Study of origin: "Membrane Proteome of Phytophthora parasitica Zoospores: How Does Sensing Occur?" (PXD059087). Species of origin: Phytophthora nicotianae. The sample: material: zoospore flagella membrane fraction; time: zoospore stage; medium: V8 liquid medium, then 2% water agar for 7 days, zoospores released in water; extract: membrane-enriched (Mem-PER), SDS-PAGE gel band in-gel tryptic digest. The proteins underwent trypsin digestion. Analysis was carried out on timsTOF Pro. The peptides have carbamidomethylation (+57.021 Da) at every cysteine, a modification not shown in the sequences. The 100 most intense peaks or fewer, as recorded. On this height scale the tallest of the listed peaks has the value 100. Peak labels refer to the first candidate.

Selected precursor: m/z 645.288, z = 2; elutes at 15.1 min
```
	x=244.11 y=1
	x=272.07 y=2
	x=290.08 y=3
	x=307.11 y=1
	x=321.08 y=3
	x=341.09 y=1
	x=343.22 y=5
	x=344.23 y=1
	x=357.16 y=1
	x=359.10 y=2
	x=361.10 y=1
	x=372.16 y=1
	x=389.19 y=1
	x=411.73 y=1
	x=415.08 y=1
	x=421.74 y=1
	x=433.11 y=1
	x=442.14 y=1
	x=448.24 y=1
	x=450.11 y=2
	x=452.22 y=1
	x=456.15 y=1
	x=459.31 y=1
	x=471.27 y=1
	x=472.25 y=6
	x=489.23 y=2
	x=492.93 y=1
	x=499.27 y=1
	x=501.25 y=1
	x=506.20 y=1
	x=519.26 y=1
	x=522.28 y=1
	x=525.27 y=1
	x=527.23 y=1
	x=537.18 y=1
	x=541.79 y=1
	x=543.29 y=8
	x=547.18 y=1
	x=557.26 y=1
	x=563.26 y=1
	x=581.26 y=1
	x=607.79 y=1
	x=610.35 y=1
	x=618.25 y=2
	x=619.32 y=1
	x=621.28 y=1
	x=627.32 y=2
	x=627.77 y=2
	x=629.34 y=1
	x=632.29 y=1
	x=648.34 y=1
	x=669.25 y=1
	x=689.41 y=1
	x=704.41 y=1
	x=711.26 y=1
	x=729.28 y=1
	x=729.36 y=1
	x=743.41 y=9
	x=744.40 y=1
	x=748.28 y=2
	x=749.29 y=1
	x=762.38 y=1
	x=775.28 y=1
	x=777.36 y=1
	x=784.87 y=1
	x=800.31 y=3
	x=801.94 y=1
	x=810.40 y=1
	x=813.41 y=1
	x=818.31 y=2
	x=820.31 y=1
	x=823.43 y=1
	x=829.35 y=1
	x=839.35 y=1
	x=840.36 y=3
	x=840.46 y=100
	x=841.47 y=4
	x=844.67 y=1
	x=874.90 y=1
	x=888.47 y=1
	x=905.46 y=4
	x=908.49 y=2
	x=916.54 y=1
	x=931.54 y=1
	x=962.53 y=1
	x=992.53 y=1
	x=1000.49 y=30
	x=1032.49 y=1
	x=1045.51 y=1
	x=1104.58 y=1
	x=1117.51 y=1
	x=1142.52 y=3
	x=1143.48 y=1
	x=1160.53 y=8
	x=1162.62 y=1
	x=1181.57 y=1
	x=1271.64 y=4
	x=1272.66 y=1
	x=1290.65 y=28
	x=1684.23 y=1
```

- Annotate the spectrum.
  472.25  y4
543.29  y5
743.41  y7
840.46  y8
1000.49  y9
1160.53  y10
290.08  b2
450.11  b3
823.43  y8-NH3
411.73  y8-H2O(2+)
1142.52  y10-H2O
272.07  b2-H2O
800.31  b7-H2O
357.16  internal-CPV
841.47  y8 isotope

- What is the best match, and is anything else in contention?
  [+42.0106]-SCCPVTAEPAR [secure]

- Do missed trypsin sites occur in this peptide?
  The peptide contains none.

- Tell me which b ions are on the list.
  b2 and b3.

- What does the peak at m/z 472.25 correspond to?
  m/z 472.25 = y4; the last 4 residues (EPAR), charge 1+.

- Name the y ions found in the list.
  y4, y5, y7, y8, y9 and y10.